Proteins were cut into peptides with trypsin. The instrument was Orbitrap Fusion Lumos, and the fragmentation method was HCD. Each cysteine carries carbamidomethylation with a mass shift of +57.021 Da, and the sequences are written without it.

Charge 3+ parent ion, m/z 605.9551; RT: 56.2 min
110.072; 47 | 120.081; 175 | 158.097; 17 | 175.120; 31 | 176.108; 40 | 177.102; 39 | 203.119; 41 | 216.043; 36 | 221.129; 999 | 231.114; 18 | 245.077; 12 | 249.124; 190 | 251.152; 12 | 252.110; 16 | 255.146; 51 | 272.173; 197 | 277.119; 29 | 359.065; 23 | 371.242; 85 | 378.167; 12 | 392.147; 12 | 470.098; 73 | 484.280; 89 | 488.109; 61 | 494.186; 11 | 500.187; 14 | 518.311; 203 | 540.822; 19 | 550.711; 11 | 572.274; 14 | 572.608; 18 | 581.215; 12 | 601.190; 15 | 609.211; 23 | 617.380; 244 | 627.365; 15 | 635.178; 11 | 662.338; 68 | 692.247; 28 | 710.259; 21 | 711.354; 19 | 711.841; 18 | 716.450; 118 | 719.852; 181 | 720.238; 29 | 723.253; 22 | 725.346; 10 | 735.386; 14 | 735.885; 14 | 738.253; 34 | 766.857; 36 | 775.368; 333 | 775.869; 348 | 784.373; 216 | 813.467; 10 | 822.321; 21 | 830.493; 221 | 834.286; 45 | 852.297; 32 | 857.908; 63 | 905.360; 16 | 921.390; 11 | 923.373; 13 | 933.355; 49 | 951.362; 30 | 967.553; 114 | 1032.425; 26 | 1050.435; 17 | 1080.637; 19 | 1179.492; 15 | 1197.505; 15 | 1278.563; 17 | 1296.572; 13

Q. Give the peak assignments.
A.
- y1 +R, 175.120
- y2 +P, 272.173
- y3 +V, 371.242
- y4 +F, 518.311
- y5 +V, 617.380
- y6 +V, 716.450
- y7 +N, 830.493
- y8 +H, 967.553
- y8^2+, 484.280
- y9 +L, 1080.637
- y9^2+, 540.822
- y10^2+ +Y[Phospho], 662.338
- y11^2+ +D, 719.852
- y12^2+ +E, 784.373
- y13^2+ +F, 857.908
- y13^3+, 572.274
- b2 +TF, 249.124
- b3 +E, 378.167
- b8^2+, 550.711
- y2-NH3, 255.146
- y7-NH3, 813.467
- y12-H2O^2+, 775.368
- b2-H2O, 231.114
- a2, 221.129
- int. ED, 245.077
- int. LH, 251.152
- int. HN, 252.110
- int. FE, 277.119
- int. DY[Phospho], 359.065
- int. FED, 392.147
- int. EDY[Phospho]-H2O, 470.098
- int. EDY[Phospho], 488.109
- int. Y[Phospho]LH, 494.186
- int. EDY[Phospho]L, 601.190
- int. DY[Phospho]LH, 609.211
- int. FEDY[Phospho], 635.178
- Imm-H, 110.072
- Imm-F, 120.081
- Imm-Y(ph), 216.043
- y13^3+ iso1, 572.608
- y12-H2O^2+ iso1, 775.869

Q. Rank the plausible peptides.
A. TFEDY[Phospho]LHNVVFVPR (confidence 99%)